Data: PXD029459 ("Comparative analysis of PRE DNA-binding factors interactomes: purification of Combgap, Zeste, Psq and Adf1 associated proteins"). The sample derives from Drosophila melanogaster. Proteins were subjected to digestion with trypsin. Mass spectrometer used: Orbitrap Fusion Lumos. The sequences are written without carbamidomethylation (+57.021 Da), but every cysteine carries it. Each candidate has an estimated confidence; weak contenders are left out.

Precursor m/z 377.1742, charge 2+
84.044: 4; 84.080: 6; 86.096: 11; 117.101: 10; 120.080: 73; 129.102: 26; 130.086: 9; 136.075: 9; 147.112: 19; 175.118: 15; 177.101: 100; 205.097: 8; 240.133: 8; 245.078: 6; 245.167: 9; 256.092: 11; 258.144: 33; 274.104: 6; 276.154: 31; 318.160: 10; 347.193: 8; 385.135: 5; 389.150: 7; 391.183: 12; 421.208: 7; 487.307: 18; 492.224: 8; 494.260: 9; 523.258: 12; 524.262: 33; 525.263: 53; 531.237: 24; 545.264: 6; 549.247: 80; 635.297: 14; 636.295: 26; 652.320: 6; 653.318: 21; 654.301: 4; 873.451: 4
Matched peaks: 147.112 y1 +K | 276.154 y2 +E | 391.183 y3 +D | 492.224 y4 +T | 549.247 y5 +G | 205.097 b2 +GF | 129.102 y1-H2O | 130.086 y1-NH3 | 258.144 y2-H2O | 531.237 y5-H2O | 177.101 a2 | 245.078 DE internal | 256.092 GTD-H2O internal | 274.104 GTD internal | 84.044 imm. E-H2O | 84.080 imm. K-NH3 | 120.080 imm. F
Best match: GFGTDEK
Confidence: high, 98%
Modifications: none; Chemical formula: C32H48N8O13; Precursor error: -0.3 ppm; Cleavages seen: 5 of 6; Organism: Drosophila melanogaster